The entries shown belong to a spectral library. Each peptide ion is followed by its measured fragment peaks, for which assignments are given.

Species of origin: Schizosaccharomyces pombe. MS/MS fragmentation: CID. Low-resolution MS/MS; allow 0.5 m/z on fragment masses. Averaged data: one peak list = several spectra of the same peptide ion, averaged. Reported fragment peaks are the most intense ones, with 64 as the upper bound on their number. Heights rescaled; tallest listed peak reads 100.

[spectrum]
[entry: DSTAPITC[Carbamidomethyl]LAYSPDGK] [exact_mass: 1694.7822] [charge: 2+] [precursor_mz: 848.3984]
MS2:
(1321.6,100) [y12]
(661.6,49) [y12 2+]
(503.3,48) [y5]
(829.9,30)
(817.3,30)
(830.6,28)
(1193.5,27) [b11]
(1322.6,27) [y12 isotope]
(816.0,24)
(1111.4,22) [y10]
(763.4,21)
(1079.4,19)
(1175.6,18)
(666.3,18) [y6]
(964.3,17)
(754.0,17)
(416.1,16) [y4]
(1280.5,15) [b12]
(738.4,15)
(702.2,13)
(965.3,13)
(357.2,13) [b4-H2O]
(1262.6,13) [b12-H2O]
(737.3,13) [y7]
(839.1,12)
(1194.2,12)
(696.9,12) [y13 2+]
(539.3,11)
(731.0,11)
(1396.4,11)
(1303.6,10) [y12-H2O]
(1157.3,10)
(662.0,10)
(1010.3,9) [y9]
(1080.4,9)
(818.4,9)
(652.3,9) [y12-H2O 2+]
(966.3,9)
(616.4,8)
(755.0,8)
(795.9,8)
(1081.2,8)
(1397.5,7)
(1012.5,7) [b10-H2O]
(1112.5,7) [y10 isotope]
(1156.5,7)
(703.4,7)
(1030.4,7) [b10]
(392.2,7)
(993.4,6) [y9-NH3]
(504.3,6) [y5 isotope]
(1176.4,6)
(570.5,6)
(994.4,6)
(822.2,6)
(375.1,6) [b4]
(499.8,5)
(485.3,5) [y5-H2O]
(1392.6,5) [y13]
(1492.3,5)
(722.1,5)
(1304.5,5)
(1281.6,5) [b12 isotope]
(941.4,5) [b9-H2O]
Assignment confidence: very strong, 99%

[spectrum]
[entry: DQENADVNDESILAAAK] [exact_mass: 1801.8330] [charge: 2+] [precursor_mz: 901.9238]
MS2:
(1031.5,100) [y10]
(1245.6,57) [y12]
(1130.5,39) [y11]
(884.5,34)
(772.3,25) [b7]
(883.6,25)
(1032.6,24) [y10 isotope]
(673.3,23) [b6 or y7]
(558.3,18) [b5]
(1246.6,18) [y12 isotope]
(1430.7,18) [y14]
(1316.4,18) [y13]
(755.3,16) [b7-NH3]
(780.7,16) [y15 2+]
(885.2,14)
(473.4,13) [y5]
(1514.6,11) [b14]
(540.2,11) [b5-H2O]
(1585.7,11) [b15]
(360.3,10) [y4]
(1131.6,10) [y11 isotope]
(917.5,10) [y9]
(802.4,10) [y8]
(1443.6,9) [b13]
(1330.3,8) [b12]
(860.5,8)
(869.4,8) [b8-NH3]
(541.3,8)
(837.5,8)
(656.2,8) [b6-NH3]
(1431.7,8) [y14 isotope]
(1497.8,7) [b14-NH3]
(1317.7,7)
(1656.6,7) [b16]
(289.3,7) [y3]
(1425.4,6)
(754.4,6) [b7-H2O]
(737.4,6)
(1515.6,6) [b14 isotope]
(1014.3,6)
(827.0,6)
(1426.6,5)
(1559.5,5)
(879.8,5)
(873.4,5)
(886.4,5)
(858.3,5) [a8]
(866.9,5)
(586.4,5) [y6]
(1586.7,5) [b15 isotope]
(1568.5,5)
(875.9,5)
(1567.5,5)
(893.2,5)
(1113.4,5) [b10-NH3]
(1001.3,5) [b9]
(738.4,5)
(773.4,5) [b7 isotope]
(870.5,5) [b8-NH3 isotope]
(756.3,5) [b7-NH3 isotope]
(720.5,5)
(674.3,5)
(844.6,5) [y16 2+]
(655.4,5)
Assignment confidence: very strong, 99%

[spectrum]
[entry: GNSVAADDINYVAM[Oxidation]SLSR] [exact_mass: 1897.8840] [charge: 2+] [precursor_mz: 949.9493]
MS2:
(680.4,100) [y6]
(1056.5,68) [y9]
(932.5,48)
(779.5,45) [y7]
(1399.6,44) [y12]
(931.6,37)
(1541.6,36) [y14]
(914.9,35)
(1470.7,34) [y13]
(897.4,32)
(1284.6,31) [y11]
(609.4,30) [y5]
(878.4,28)
(462.3,28) [y4]
(1202.2,27)
(1219.6,27) [b12]
(1169.6,26) [y10]
(1201.4,25)
(1057.4,24) [y9 isotope]
(918.2,23)
(681.4,21) [y6 isotope]
(927.6,21)
(1103.4,20) [b11-NH3]
(1285.8,18)
(1471.6,18) [y13 isotope]
(1120.4,17) [b11]
(616.6,16)
(1400.7,16) [y12 isotope]
(1637.7,16) [b16]
(821.1,16) [y15 2+]
(843.5,16) [b9]
(1170.6,15) [y10 isotope]
(923.8,15)
(938.1,15)
(1542.6,15) [y14 isotope]
(1438.5,14) [b14 isotope]
(941.2,14) [p-H2O 2+]
(936.4,14)
(933.5,14)
(1437.5,14) [b14]
(935.6,13)
(1185.7,13)
(825.6,13)
(1620.5,12)
(1184.2,12)
(1102.5,12) [b11-H2O]
(826.4,12)
(895.9,12)
(1203.4,11)
(848.5,11)
(1061.8,11)
(905.4,11)
(908.5,11)
(879.5,11)
(912.8,11)
(1273.5,11) [b13-NH3]
(875.0,11)
(1028.5,10)
(971.5,10)
(1220.6,10) [b12 isotope]
(780.5,10) [y7 isotope]
(885.9,10)
(1122.0,10)
(930.0,9)
Assignment confidence: very strong, 99%

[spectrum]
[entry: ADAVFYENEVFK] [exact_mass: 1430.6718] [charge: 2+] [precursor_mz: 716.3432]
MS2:
(1075.5,100) [y8]
(928.4,61) [y7]
(706.6,37)
(795.9,33)
(953.1,32)
(765.4,25) [y6]
(680.8,20) [y11 2+]
(689.5,15)
(698.5,15)
(661.8,14)
(707.4,14)
(504.3,14) [b5]
(636.5,13) [y5]
(960.4,12)
(1138.5,12) [b10]
(1055.4,12)
(703.6,12)
(371.3,11)
(697.5,11)
(667.4,10) [b6]
(357.1,9) [b4]
(663.0,9)
(704.5,9)
(851.6,8)
(1285.5,8) [b11]
(681.3,7)
(311.2,7)
(329.3,7) [a4]
(694.3,6)
(699.5,6)
(685.3,6)
(694.9,6)
(700.8,6)
(578.0,6)
(1174.4,6)
(1056.4,5)
(538.4,5) [y8 2+]
(476.3,5) [a5]
(294.3,5) [y2]
(750.4,5)
(658.4,5)
(1059.5,5)
(683.2,5)
(623.3,5) [y10 2+]
(486.2,5) [b5-H2O]
(258.2,5) [b3]
(671.6,5)
(916.3,4)
(1076.5,4) [y8 isotope]
(845.1,4)
(968.4,4)
(929.4,4) [y7 isotope]
(910.3,4)
(687.5,4)
(615.1,4)
(695.8,4)
(459.1,4)
(1017.8,4)
(1039.4,4) [b9]
(701.8,4)
(677.9,4)
(393.2,4) [y3]
(914.4,4)
(670.2,4)
Assignment confidence: very strong, 99%

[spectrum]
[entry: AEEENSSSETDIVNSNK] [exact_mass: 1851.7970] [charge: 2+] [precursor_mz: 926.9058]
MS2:
(561.3,100) [y5]
(1193.6,98) [y11]
(1106.6,94) [y10]
(462.2,93) [y4]
(1280.5,64) [y12]
(1391.6,62) [b13]
(789.5,62) [y7]
(1292.3,56)
(1019.5,53) [y9]
(674.4,51) [y6]
(1373.6,41) [b13-H2O]
(1374.5,37) [b13-H2O isotope]
(1394.6,35) [y13]
(1179.4,34) [b11]
(1274.4,31)
(1275.3,26)
(1194.6,26) [y11 isotope]
(1107.6,24) [y10 isotope]
(1392.7,24) [b13 isotope]
(445.2,23) [y4-NH3]
(1505.6,23) [b14]
(900.1,22)
(1355.6,21)
(660.3,19) [b6]
(1020.6,18) [y9 isotope]
(1256.7,18)
(1064.5,18) [b10]
(1257.5,18)
(1523.8,17) [y14]
(1293.4,17)
(348.2,17) [y3]
(1506.7,17)
(544.4,17)
(1356.3,17)
(1281.8,16)
(1395.6,15) [y13 isotope]
(712.4,15)
(1175.6,15) [y11-H2O]
(730.4,15) [b7-NH3]
(1028.6,15)
(562.4,15) [y5 isotope]
(1262.6,15) [y12-H2O]
(1176.5,15)
(963.4,15) [b9]
(945.5,14)
(1375.7,14)
(1140.7,14)
(747.3,13) [b7]
(573.1,13) [b5]
(753.5,13)
(463.3,13) [y4 isotope]
(642.1,13)
(1089.6,13)
(790.6,13) [y7 isotope]
(1592.6,13) [b15]
(694.2,13)
(1377.6,12) [y13-NH3]
(834.2,12) [b8]
(1244.7,12)
(800.2,12)
(1161.3,12)
(643.3,11)
(1001.6,11)
(1488.7,11)
Assignment confidence: very strong, 99%